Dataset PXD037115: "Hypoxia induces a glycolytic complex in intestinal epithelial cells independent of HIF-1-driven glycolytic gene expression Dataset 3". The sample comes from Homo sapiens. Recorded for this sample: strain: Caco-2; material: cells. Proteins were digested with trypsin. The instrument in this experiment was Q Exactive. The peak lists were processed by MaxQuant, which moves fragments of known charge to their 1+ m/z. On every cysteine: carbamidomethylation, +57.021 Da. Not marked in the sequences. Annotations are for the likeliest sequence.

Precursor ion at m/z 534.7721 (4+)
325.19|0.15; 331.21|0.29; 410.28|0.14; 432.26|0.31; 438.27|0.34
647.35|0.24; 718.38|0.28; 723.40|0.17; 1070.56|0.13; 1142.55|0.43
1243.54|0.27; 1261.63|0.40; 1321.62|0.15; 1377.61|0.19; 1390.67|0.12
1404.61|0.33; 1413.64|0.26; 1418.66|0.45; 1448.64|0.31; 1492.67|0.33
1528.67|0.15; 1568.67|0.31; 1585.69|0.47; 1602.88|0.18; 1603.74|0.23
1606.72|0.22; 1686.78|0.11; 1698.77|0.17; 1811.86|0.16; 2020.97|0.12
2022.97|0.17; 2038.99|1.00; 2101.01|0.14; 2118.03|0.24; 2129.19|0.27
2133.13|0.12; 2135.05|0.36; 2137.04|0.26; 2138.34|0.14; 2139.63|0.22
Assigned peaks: none made
Call: unidentified